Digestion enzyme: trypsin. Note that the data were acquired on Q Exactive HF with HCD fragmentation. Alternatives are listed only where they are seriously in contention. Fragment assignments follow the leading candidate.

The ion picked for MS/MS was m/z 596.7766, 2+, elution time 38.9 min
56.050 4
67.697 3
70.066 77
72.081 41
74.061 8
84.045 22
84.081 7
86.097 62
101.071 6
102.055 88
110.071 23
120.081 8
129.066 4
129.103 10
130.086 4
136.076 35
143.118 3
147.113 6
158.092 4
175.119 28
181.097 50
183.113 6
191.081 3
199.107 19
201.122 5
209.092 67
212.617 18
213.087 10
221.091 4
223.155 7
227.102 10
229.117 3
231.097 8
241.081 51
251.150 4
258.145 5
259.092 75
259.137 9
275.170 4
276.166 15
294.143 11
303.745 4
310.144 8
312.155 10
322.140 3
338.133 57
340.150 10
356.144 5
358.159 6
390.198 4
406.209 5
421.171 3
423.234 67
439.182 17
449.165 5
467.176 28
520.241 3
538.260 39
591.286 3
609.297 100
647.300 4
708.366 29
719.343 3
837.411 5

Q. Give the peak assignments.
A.
- 609.297: y5
- 102.055: a1
- 70.066: immonium P
- 259.092: internal EE
- 209.092: b2-H2O
- 423.234: y3
- 338.133: b3-H2O
- 241.081: internal EE-H2O
- 72.081: immonium V
- 538.260: y4
- 708.366: y6
- 175.119: y1
- 467.176: b4-H2O
- 84.045: immonium E-H2O
- 199.107: a2
- 276.166: y2
- 340.150: internal EEV-H2O
- 227.102: b2
- 259.137: y2-NH3
- 74.061: immonium T
- 120.081: immonium F
- 231.097: internal EE-CO
- 358.159: internal EEV
- 201.122: internal EV-CO
- 837.411: y7
- 356.144: b3
- 406.209: y3-NH3
- 158.092: y1-NH3
- 591.286: y5-H2O
- 229.117: internal EV

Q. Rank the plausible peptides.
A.
* EPEEVADFTR (99%)

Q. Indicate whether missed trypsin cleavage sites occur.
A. Zero missed sites.

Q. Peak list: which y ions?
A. y1, y2, y3, y4, y5, y6 and y7.

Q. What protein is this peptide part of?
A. Glutamate racemase (murI, A0A3F3GZ76), residues 48 to 57.

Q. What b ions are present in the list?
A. b2 and b3.